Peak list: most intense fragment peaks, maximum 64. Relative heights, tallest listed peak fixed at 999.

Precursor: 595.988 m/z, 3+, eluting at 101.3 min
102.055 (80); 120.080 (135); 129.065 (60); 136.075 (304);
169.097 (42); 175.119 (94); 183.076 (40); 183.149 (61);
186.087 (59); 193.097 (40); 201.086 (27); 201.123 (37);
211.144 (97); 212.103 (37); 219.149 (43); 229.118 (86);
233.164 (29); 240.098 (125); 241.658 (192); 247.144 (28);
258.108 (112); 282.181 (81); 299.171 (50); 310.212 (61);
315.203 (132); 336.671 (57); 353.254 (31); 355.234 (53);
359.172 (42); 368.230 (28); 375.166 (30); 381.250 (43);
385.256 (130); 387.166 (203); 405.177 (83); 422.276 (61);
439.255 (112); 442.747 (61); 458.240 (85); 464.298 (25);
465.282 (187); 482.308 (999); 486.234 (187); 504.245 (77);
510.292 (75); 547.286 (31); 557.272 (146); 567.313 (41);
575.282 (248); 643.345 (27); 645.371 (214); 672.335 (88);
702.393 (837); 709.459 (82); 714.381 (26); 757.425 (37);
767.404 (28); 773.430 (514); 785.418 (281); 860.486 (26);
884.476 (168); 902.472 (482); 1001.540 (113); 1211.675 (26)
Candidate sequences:
  EQFVAPLVEAGYPPLR - very high, 99%
Mods: none
Calculated mass: 1784.9461 Da
Share of listed intensity explained: 86%
Backbone bonds with an ion: 13 of 15
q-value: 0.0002
Source protein: DEAD-box ATP-dependent RNA helicase 35 (RH35, Q9LU46)
Organism: Arabidopsis thaliana
Annotated peaks:
102.055 (80) [a_1]; 120.080 (135) [F immonium]; 129.065 (60) [int(AG)]; 136.075 (304) [Y immonium];
169.097 (42) [int(AP)]; 175.119 (94) [y_1]; 183.076 (40) [int(EA-H2O)]; 183.149 (61) [int(PL-CO)];
186.087 (59) [none]; 193.097 (40) [none]; 201.086 (27) [int(EA)]; 201.123 (37) [int(VE-CO)];
211.144 (97) [int(PL)]; 212.103 (37) [none]; 219.149 (43) [int(FV-CO)]; 229.118 (86) [int(VE)];
233.164 (29) [none]; 240.098 (125) [b_2-H2O]; 241.658 (192) [y_4²⁺]; 247.144 (28) [int(FV)];
258.108 (112) [b_2]; 282.181 (81) [int(APL)]; 299.171 (50) [none]; 310.212 (61) [int(PLV)];
315.203 (132) [none]; 336.671 (57) [none]; 353.254 (31) [none]; 355.234 (53) [none];
359.172 (42) [none]; 368.230 (28) [y_3-NH3]; 375.166 (30) [none]; 381.250 (43) [int(VAPL)];
385.256 (130) [y_3]; 387.166 (203) [b_3-H2O]; 405.177 (83) [b_3]; 422.276 (61) [none];
439.255 (112) [int(PLVE)]; 442.747 (61) [none]; 458.240 (85) [none]; 464.298 (25) [y_4-H2O];
465.282 (187) [y_4-NH3]; 482.308 (999) [y_4]; 486.234 (187) [b_4-H2O]; 504.245 (77) [b_4];
510.292 (75) [int(PLVEA)]; 547.286 (31) [a_5]; 557.272 (146) [b_5-H2O]; 567.313 (41) [int(PLVEAG)];
575.282 (248) [b_5]; 643.345 (27) [none]; 645.371 (214) [y_5]; 672.335 (88) [b_6];
702.393 (837) [y_6]; 709.459 (82) [none]; 714.381 (26) [none]; 757.425 (37) [a_7];
767.404 (28) [b_7-H2O]; 773.430 (514) [y_7]; 785.418 (281) [b_7]; 860.486 (26) [none];
884.476 (168) [none]; 902.472 (482) [y_8]; 1001.540 (113) [y_9]; 1211.675 (26) [y_11]

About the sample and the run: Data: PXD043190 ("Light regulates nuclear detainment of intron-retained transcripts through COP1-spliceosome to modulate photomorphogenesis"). Sampled organism(s): Arabidopsis thaliana. The sample: genotype: DCS2 overexpression (YFP tag); treatment: immunoprecipitation bait DCS2 (YFP tag). Digestion of the proteins employed trypsin. Setup: Orbitrap Fusion, HCD.